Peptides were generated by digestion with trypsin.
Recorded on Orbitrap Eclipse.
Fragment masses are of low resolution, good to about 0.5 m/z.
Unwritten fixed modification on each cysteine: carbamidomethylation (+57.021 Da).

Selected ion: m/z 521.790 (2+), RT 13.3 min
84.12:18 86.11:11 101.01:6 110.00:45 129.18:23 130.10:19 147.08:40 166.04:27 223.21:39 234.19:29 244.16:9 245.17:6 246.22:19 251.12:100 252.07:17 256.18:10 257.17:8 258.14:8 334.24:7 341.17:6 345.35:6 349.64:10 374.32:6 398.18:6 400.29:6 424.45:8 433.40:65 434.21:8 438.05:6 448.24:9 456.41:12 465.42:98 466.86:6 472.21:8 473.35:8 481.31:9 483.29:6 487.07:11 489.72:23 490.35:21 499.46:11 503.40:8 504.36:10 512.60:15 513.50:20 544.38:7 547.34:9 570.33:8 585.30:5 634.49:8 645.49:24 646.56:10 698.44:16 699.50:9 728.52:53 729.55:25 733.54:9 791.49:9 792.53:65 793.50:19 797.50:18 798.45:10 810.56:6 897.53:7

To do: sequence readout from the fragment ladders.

The neutral mass calculated from the precursor m/z 521.790 and charge 2+ is 1041.565 Da.

Beginning at water plus a proton (19.018), read the y ions from the C-terminus:
y1 147.08: +128.06 = K/Q
y2 246.22: +99.14 = V
y3 345.35: +99.13 = V
y5 544.38: +199.03 = a mass that would fit A + K/Q
y6 645.49: +101.11 = T
y7 792.53: +147.04 = maybe F, or M(+15.99)
Remaining mass between the last y ion and MH+: 250.04 = a mass that would fit H + L/I, or S + Y

Beginning at a proton (1.007), read the b ions from the N-terminus:
b2 251.12: +250.11 = a mass that would fit H + L/I, or S + Y
b3 398.18: +147.06 = maybe F, or M(+15.99)
b4 499.46: +101.28 = T
b5 570.33: +70.87 = A
b6 698.44: +128.11 = K/Q
b7 797.50: +99.06 = V
Last b -> MH+ - H2O (whole peptide): 227.06 = a mass that would fit A + R, or K/Q + V, or L/I + N

These steps get as far as (250.11 Da)(147.06 Da)TA(K/Q)VV(K/Q), leaving the gaps open.

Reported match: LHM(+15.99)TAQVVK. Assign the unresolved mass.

LH weighs 250.143, for the gap of 250.11.
M(+15.99) weighs 147.035, for the gap of 147.06.
Whole peptide: calculated 1041.564 Da, measured 1041.565.

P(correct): 0.99
What each peak is: {"147.08": "y1", "246.22": "y2", "345.35": "y3", "544.38": "y5", "645.49": "y6", "792.53": "y7", "465.42": "y8++", "251.12": "b2", "398.18": "b3", "499.46": "b4", "570.33": "b5", "698.44": "b6", "797.50": "b7", "129.18": "y1-H2O", "481.31": "b4-H2O", "223.21": "a2", "456.41": "y4-NH3 or y8-H2O++", "110.00": "immonium H", "646.56": "y6 iso1", "699.50": "b6 iso1", "793.50": "y7 iso1", "798.45": "b7 iso1"}